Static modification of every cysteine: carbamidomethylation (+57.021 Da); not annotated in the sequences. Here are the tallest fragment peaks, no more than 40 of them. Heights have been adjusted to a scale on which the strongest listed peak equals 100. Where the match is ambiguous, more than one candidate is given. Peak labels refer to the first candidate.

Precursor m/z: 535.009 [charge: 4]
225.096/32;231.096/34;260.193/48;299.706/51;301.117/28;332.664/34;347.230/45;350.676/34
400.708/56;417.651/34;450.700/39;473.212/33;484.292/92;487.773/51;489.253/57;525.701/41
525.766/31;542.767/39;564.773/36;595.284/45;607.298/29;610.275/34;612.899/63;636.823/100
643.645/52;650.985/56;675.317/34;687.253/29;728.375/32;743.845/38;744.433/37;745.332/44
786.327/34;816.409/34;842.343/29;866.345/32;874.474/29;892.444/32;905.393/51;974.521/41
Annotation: 260.19 y2, 347.23 y3, 473.21 internal-SFTH, 484.29 y4, 487.77 y8^2, 636.82 y11-H2O^2, 744.43 y6, 745.33 b14-NH3^2, 974.52 y8
Best candidate: ATSFTHAMQMGTEIFHSLK (0.90)
Mods: none | Formula: C94H145N25O28S2 | Theoretical neutral mass: 2136.0132 Da | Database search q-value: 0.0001 | Species: Flavobacterium johnsoniae | Observed mass: 2136.007 Da | Order not fixed by the main ion series: A1-G11, T12-E13, I14-F15, L18-K19

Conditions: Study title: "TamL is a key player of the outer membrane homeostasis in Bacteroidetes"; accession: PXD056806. The sample was taken from Flavobacterium johnsoniae. The sample was digested using trypsin. MS instrument: timsTOF Pro.